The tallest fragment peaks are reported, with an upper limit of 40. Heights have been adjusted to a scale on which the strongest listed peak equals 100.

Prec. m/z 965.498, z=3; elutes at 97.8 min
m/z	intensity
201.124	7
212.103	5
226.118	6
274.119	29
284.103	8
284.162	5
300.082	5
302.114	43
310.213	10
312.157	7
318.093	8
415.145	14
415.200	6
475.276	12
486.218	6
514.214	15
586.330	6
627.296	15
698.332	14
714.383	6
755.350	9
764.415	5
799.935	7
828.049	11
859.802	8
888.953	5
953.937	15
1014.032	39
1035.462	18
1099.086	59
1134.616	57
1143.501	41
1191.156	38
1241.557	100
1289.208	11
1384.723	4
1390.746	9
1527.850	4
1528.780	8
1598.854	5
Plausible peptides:
1. DSDPVLAGIGEEIAHFQKELEELKAR, probable
Modifications: none
Theoretical neutral mass: 2893.4822 Da
Share of listed intensity explained: 51%
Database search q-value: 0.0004
From protein: Nuclear pore complex protein Nup214 (Nup214, Q80U93)
Interpreted peaks:
300.082: b3-H2O+
310.213: PVL internal
312.157: DPV internal
318.093: b3+
415.145: b4+
486.218: a5+
514.214: b5+
627.296: b6+
698.332: b7+
755.350: b8+
764.415: y12++
799.935: y13++
859.802: y23+++
1014.032: y17++
1099.086: y19++
1134.616: y20++
1191.156: y21++
1289.208: y23++
1390.746: y11+
1527.850: y12+
1598.854: y13+

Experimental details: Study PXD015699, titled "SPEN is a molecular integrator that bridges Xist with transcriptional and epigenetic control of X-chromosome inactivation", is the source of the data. Derived from Mus musculus. The sample: material: nuclear extract; extract: GFP-trap immunoprecipitate. The digestion used trypsin. MS instrument: Q Exactive HF-X | fragmentation: HCD.